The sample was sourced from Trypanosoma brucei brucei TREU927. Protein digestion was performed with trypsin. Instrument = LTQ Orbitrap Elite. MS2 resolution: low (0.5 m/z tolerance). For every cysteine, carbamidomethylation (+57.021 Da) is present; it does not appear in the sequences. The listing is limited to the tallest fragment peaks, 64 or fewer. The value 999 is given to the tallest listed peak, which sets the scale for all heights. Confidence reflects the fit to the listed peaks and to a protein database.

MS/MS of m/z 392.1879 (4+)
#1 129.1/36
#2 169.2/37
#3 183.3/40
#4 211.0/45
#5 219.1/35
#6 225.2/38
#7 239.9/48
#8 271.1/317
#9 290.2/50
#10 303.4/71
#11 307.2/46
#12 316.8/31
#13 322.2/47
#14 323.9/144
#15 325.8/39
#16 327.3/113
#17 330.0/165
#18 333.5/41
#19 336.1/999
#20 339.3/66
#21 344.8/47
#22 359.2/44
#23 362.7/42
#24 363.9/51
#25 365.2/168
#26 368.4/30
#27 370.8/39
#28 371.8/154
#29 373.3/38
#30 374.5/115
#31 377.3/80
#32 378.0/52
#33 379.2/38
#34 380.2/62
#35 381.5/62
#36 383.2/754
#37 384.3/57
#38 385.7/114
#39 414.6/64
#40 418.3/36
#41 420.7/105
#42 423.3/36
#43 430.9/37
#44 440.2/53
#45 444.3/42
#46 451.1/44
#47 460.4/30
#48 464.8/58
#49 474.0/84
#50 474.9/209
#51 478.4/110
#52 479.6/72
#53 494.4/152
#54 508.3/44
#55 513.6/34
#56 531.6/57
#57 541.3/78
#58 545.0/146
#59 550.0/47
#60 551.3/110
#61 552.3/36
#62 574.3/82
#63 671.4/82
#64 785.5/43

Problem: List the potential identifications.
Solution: ARHLTAMPHDECK, very high, 99%

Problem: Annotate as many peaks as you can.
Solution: 307.2 [y2]; 551.3 [y4]; 785.5 [y6]; 494.4 [y8++]; 330.0 [y8+++]; 545.0 [y9++]; 365.2 [b3]; 478.4 [b4]; 420.7 [b11+++]; 474.0 [b12+++]; 418.3 [y3-H2O]; 671.4 [y5-NH3]; 552.3 [y4 isotope]

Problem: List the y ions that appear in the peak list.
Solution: y2, y4, y6, y8 and y9.

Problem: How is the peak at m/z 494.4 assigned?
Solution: Assignment for m/z 494.4: y8++, i.e. the last 8 residues (AMPHDECK), charge 2+.

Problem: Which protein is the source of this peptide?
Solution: LIM zinc-binding domain-containing protein (Tb06.28P18.570, Q585P1), residues 43 to 55.